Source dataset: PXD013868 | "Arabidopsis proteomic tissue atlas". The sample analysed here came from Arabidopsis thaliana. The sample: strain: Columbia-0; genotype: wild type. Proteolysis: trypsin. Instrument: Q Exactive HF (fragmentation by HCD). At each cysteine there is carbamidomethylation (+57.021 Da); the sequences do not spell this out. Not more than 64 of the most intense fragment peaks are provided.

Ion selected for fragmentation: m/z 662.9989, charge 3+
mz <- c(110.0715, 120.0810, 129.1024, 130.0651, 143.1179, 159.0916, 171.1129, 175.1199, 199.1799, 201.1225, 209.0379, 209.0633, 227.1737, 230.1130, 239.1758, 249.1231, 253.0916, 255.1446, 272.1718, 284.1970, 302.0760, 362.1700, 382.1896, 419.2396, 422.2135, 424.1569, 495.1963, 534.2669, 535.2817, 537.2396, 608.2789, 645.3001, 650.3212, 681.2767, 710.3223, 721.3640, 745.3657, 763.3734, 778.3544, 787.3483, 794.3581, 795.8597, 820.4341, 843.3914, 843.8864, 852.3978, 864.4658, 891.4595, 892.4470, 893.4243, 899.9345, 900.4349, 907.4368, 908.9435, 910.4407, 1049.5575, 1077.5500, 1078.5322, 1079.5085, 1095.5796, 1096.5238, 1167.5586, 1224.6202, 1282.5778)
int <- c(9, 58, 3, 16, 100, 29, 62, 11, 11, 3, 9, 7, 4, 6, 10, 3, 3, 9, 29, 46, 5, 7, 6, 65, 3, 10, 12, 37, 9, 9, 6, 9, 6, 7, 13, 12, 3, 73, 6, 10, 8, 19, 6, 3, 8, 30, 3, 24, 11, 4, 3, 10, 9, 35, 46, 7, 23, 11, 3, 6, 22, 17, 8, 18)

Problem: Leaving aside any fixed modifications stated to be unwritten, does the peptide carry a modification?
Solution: None.

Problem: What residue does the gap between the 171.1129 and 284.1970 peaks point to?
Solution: Gap of 113.0841 observed, consistent with residue mass 113.0841 for leucine or isoleucine (L/I).

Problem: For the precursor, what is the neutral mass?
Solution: It comes to 1985.975 Da, via (m/z − 1.00728) × 3.

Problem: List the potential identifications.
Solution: AVILGNHDAWFTQDFPR, 0.99

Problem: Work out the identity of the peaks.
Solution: {"143.12": "a(2)", "763.37": "y(6)", "419.24": "y(3)", "171.11": "b(2)", "120.08": "Imm-F", "910.44": "y(7)", "284.20": "b(3)", "534.27": "y(4)", "908.94": "y(15)++", "852.40": "y(14)++", "159.09": "Imm-W", "272.17": "y(2)", "891.46": "b(9)", "1077.55": "b(10)", "1096.52": "y(8)", "795.86": "y(13)++", "1282.58": "y(10)", "1167.56": "y(9)", "710.32": "y(11)++", "175.12": "y(1)", "199.18": "int(IL-CO)", "900.43": "y(15)-NH3++", "424.16": "int(GNHD)", "787.35": "y(13)-NH3++", "645.30": "y(5)-NH3", "110.07": "Imm-H", "255.14": "y(2)-NH3", "843.89": "y(14)-NH3++", "1224.62": "b(11)", "1049.56": "a(10)", "230.11": "int(TQ)", "382.19": "y(6)++", "820.43": "b(8)", "893.42": "y(7)-NH3", "227.17": "int(IL)", "843.39": "y(14)-H2O++", "253.09": "int(HD)", "899.93": "y(15)-H2O++", "249.12": "int(FT)", "422.21": "int(LGNH)", "1079.51": "y(8)-NH3", "745.37": "y(6)-H2O"}

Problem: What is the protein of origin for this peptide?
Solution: Calcineurin-like metallo-phosphoesterase superfamily protein (MCK7.7, F4KDK1), residues 61 to 77.

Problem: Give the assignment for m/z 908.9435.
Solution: m/z 908.9435: y(15)++, the last 15 residues (ILGNHDAWFTQDFPR), charge 2+.